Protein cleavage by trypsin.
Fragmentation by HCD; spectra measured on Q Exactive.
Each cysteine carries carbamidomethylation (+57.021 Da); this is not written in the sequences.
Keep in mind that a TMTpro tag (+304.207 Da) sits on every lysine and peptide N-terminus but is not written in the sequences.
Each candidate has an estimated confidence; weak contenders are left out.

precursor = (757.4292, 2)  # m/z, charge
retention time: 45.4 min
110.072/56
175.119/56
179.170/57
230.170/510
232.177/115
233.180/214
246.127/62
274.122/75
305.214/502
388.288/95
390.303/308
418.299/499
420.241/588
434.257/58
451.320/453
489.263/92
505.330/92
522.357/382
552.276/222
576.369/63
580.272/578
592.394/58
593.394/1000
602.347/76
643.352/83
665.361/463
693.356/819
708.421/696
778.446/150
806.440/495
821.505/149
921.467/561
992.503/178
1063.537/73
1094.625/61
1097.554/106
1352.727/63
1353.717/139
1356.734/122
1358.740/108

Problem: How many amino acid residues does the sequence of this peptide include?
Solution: Its length is 8 residues.

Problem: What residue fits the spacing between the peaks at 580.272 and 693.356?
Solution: The distance between the peaks is 113.084, which fits the residue mass of leucine or isoleucine (L/I), 113.084.

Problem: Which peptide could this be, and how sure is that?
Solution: DCLIN(deam)AAK
Certainty: very strong, 99%

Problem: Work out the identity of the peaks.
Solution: 451.320 is y1+, 522.357 is y2+, 593.394 is y3+, 708.421 is y4+, 821.505 is y5+, 1094.625 is y7+, 420.241 is b1+, 580.272 is b2+, 693.356 is b3+, 806.440 is b4+, 921.467 is b5+, 992.503 is b6+, 1063.537 is b7+, 505.330 is y2-NH3+, 576.369 is y3-NH3+, 552.276 is a2+, 665.361 is a3+, 778.446 is a4+, 246.127 is internal CL-CO, 274.122 is internal CL, 305.214 is cleaved tag

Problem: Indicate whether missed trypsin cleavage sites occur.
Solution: Missed cleavages: none.

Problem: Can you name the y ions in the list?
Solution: y1, y2, y3, y4, y5 and y7.

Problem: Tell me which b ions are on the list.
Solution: b1, b2, b3, b4, b5, b6 and b7.